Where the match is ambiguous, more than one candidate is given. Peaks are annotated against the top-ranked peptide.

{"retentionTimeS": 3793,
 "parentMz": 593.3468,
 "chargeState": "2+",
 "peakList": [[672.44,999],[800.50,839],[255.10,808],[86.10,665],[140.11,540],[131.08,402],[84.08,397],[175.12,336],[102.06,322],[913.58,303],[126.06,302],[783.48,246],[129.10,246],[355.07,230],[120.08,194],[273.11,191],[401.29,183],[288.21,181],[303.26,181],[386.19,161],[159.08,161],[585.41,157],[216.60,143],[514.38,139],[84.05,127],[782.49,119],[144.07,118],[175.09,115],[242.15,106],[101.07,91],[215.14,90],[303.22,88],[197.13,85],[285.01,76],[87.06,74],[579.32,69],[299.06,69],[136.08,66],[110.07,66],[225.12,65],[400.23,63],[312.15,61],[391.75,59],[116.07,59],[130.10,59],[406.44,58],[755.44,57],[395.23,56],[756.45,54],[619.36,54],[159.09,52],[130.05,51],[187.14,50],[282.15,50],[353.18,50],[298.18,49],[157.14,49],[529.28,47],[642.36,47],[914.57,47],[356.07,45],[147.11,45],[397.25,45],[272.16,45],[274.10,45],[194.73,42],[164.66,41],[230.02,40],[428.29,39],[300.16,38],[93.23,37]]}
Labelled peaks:
84.05: imm E-H2O
86.10: imm L/I
101.07: imm Q
102.06: imm E
116.07: a1
131.08: SA-CO internal
144.07: b1
159.08: SA internal
175.12: y1
242.15: LQ internal
255.10: b2-H2O
273.11: b2
288.21: y2
386.19: b3
391.75: y7-H2O 2+
401.29: y3
514.38: y4
585.41: y5
672.44: y6
782.49: y7-H2O
783.48: y7-NH3
800.50: y7
913.58: y8
Sequence: (ac)-TELQSALLLR
Confidence: 99%
Mods: acetylation on the N-terminus; Error: +2.2 ppm; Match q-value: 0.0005; Protein's organism: Homo sapiens; Residues the ladder does not order: none

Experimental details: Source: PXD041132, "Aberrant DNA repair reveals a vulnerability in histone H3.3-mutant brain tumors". Sampled organism(s): Homo sapiens. Sample details: strain: U2OS; material: cells (histone gel bands from total extract). The proteins had been digested by trypsin. Mass spectrometer: Q Exactive HF. Fragmentation method: HCD.